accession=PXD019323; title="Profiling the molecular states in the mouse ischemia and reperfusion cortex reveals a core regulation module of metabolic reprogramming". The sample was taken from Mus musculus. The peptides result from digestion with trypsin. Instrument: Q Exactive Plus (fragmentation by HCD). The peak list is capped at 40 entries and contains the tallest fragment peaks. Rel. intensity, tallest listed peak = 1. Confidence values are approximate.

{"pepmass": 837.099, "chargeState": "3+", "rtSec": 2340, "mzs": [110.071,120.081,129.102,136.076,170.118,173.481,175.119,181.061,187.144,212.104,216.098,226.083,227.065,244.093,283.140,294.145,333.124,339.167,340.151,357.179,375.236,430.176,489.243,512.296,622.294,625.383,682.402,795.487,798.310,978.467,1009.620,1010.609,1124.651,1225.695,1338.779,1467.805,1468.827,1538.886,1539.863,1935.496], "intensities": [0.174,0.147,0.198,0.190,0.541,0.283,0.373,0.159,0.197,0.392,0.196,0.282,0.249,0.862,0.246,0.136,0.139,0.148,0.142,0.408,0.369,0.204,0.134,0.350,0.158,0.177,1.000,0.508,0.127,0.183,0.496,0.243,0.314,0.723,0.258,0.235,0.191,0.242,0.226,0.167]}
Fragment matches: 175.12 is y1 +R | 375.24 is y3 +SL | 512.30 is y4 +H | 625.38 is y5 +L | 682.40 is y6 +G | 795.49 is y7 +L | 1009.62 is y8 +K[+86.0368] | 1124.65 is y9 +D | 1225.70 is y10 +T | 1338.78 is y11 +I | 244.09 is b2 +QD | 357.18 is b3 +L | 226.08 is b2-H2O | 227.07 is b2-NH3 | 339.17 is b3-H2O | 340.15 is b3-NH3 | 978.47 is b10-CH4SO | 216.10 is a2 | 212.10 is int PN | 283.14 is int PNA | 333.12 is int NAM[+15.9949] | 430.18 is int PNAM[+15.9949] | 110.07 is immonium H
Assignment: QDLPNAM[+15.9949]NAAEITDK[+86.0368]LGLHSLR
Estimated confidence: fairly high
Other candidates: -
Intensity explained: 70%
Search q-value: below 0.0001
Precursor neutral mass: 2508.275 Da
Order not shown by the fragments: Q1-D2, P4-E11, S20-L21